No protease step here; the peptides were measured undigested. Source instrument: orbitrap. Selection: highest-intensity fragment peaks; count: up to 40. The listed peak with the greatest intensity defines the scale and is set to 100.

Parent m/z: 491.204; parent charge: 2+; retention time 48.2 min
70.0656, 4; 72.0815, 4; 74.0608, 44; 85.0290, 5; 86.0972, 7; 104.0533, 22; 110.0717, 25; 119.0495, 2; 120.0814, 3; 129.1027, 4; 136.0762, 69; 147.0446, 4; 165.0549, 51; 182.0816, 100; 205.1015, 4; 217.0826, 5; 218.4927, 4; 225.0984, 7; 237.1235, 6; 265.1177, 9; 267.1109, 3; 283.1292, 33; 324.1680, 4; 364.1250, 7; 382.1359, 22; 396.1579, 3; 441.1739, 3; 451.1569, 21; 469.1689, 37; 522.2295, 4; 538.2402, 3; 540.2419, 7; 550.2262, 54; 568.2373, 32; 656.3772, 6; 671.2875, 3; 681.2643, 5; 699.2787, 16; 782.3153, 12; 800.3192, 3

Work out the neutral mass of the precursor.
In daltons, 980.393, from (m/z − 1.00728) × 2.

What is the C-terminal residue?
That is tyrosine (Y).

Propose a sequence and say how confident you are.
DEHSVMTY
Probability: 99%
Lower-ranked matches: none found

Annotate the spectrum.
- y1, 182.08
- y2, 283.13
- b3, 382.14
- b4, 469.17
- b5, 568.24
- b6, 699.28
- b7, 800.32
- y2-H2O, 265.12
- y3-H2O, 396.16
- b3-H2O, 364.13
- b4-H2O, 451.16
- b5-H2O, 550.23
- b6-H2O, 681.26
- b7-H2O, 782.32
- a2, 217.08
- a4, 441.17
- a5, 540.24
- a6, 671.29
- internal-HS, 225.10
- internal-EH, 267.11
- internal-HSV, 324.17
- imm. V, 72.08
- imm. T, 74.06
- imm. M, 104.05
- imm. H, 110.07
- imm. Y, 136.08

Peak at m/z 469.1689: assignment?
Peak at m/z 469.1689, assigned b4: the first 4 residues (DEHS), charge 1+.

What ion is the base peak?
What appears at m/z 182.0816 is y1, namely the last residue (Y), charge 1+.

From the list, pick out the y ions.
y1 and y2.

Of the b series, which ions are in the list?
b3, b4, b5, b6 and b7.